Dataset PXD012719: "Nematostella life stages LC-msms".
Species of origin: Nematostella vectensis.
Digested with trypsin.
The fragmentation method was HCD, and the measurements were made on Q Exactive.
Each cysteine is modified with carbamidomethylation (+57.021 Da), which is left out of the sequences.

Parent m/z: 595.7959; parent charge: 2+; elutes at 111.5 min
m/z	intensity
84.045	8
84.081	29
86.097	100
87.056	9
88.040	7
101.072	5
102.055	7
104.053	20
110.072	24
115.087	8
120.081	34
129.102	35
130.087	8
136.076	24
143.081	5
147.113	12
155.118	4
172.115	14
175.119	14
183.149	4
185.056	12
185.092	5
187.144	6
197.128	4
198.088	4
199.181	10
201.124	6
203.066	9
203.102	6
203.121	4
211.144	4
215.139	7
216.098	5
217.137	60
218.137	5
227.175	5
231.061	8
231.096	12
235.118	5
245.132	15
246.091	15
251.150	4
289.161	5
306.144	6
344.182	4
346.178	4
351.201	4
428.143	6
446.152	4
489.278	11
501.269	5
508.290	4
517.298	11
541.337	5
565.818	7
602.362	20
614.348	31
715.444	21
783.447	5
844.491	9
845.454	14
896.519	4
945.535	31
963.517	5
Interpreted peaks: no ion series assigned
Assignment: unassigned
Neutral mass: 1189.577 Da